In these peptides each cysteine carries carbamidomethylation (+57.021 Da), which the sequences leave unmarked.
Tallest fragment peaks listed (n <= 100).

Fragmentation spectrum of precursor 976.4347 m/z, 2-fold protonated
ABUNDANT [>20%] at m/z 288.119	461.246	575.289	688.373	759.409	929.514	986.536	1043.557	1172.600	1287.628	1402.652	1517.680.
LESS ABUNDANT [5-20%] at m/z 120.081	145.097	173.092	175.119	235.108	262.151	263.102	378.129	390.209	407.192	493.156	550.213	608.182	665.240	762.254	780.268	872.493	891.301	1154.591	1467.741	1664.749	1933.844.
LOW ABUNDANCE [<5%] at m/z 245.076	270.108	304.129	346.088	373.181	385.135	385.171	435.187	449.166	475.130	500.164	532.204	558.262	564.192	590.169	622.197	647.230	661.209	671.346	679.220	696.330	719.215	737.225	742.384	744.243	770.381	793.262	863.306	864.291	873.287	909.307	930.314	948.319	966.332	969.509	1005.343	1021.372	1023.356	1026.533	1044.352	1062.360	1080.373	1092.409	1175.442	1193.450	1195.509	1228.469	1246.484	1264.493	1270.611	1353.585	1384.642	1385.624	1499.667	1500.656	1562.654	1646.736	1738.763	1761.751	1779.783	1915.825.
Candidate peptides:
#1 TADFDDDEGGGLALNAQSR [0.99]
Calculated mass: 1950.8555 Da
Bond coverage: 17 of 18
Order taken from the database: T1-A2
Matched peaks: {"imm(F)": 120.081, "a2": 145.097, "b2": 173.092, "y1": 175.119, "internal-DF-CO": 235.108, "internal-DE": 245.076, "y2": 262.151, "internal-DF": 263.102, "b3-H2O": 270.108, "b3": 288.119, "internal-DDD": 346.088, "y3-NH3": 373.181, "internal-DFD": 378.129, "y3": 390.209, "a4": 407.192, "b4": 435.187, "internal-ADFD": 449.166, "y4": 461.246, "internal-DDDE": 475.130, "internal-DFDD": 493.156, "b5-H2O": 532.204, "b5": 550.213, "y5-NH3": 558.262, "y5": 575.289, "b6-H2O": 647.230, "b6": 665.240, "y6-NH3": 671.346, "y6": 688.373, "y7-NH3": 742.384, "y7": 759.409, "b7-H2O": 762.254, "b7": 780.268, "y8": 872.493, "b8-H2O": 891.301, "b8": 909.307, "y9": 929.514, "b9-H2O": 948.319, "b9": 966.332, "y10-NH3": 969.509, "y10": 986.536, "b10-H2O": 1005.343, "b10": 1023.356, "y11-NH3": 1026.533, "y11": 1043.557, "b11-H2O": 1062.360, "b11": 1080.373, "y12-H2O": 1154.591, "y12": 1172.600, "b12-H2O": 1175.442, "b12": 1193.450, "b13-H2O": 1246.484, "b13": 1264.493, "y13-NH3": 1270.611, "y13": 1287.628, "y14-H2O": 1384.642, "y14-NH3": 1385.624, "y14": 1402.652, "y15-H2O": 1499.667, "y15-NH3": 1500.656, "y15": 1517.680, "b16": 1562.654, "y16-H2O": 1646.736, "y16": 1664.749, "y17-H2O": 1761.751, "y17": 1779.783}

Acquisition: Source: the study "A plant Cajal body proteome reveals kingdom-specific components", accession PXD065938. This one is from Nicotiana benthamiana. Formaldehyde-fixed leaves; FANS then FAPS of CoilinA-GFP particles, ultracentrifugation; or TurboID biotin labelling with streptavidin enrichment. SDS-PAGE in-gel digestion, C18 StageTips; nanoLC-MS/MS on Exploris 480 (top20 HCD) or Q Exactive HF (top7). Conditions of this sample: material: leaf nuclear fractions and isolated Cajal bodies; extract: fluorescence-activated sorted nuclei and particles, crosslink reversed; method: label-free, Orbitrap Exploris 480, top20 HCD; pooled peak list. Proteins were digested with trypsin. The software merged each recognised isotope cluster into one peak at charge 1.